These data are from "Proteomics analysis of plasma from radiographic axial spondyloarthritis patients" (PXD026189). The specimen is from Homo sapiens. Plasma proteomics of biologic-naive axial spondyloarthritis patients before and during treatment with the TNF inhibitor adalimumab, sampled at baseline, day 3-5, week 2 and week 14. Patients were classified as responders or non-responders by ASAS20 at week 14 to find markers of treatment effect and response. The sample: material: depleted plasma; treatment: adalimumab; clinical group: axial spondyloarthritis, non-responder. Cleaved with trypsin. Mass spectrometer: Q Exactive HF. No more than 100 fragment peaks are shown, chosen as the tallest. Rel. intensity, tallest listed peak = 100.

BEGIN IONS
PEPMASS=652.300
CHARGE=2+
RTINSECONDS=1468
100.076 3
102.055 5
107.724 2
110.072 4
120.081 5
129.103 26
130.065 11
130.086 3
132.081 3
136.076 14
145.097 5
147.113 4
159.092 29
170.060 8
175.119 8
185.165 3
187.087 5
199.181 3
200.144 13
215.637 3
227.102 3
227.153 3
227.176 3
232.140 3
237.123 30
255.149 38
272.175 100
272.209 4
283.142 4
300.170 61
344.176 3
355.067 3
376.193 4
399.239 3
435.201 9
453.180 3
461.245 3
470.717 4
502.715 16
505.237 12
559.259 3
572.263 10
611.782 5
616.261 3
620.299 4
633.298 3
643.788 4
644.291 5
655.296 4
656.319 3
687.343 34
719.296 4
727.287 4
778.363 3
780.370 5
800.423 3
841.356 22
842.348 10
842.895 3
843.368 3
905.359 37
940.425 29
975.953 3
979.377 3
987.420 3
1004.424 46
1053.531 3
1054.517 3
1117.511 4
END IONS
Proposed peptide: WLVGEM[+15.9949]HC[+57.0215]QK, probability 99%
Modified residues: oxidation on M6 and carbamidomethylation on C8
Calculated monoisotopic mass: 1302.5849 Da
Bonds covered: 7 of 9
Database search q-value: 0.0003
Taxon: Homo sapiens
Neutral mass: 1302.585 Da
Order not fixed by the main ion series: G4-E5, C8-Q9
Annotation: 102.055 [Imm-E], 110.072 [Imm-H], 129.103 [y1-H2O], 130.086 [y1-NH3], 147.113 [y1], 159.092 [Imm-W], 272.175 [a2], 300.170 [b2], 399.239 [b3], 435.201 [y3], 453.180 [y7 2+], 470.717 [y8-CH4SO 2+], 502.715 [y8 2+], 559.259 [y9 2+], 572.263 [y4], 620.299 [p-CH4SO 2+], 643.788 [p-NH3 2+], 644.291 [p-NH3 2+ 13C], 655.296 [y5-CH4SO], 719.296 [y5], 841.356 [y7-CH4SO], 905.359 [y7], 940.425 [y8-CH4SO], 1004.424 [y8], 1117.511 [y9]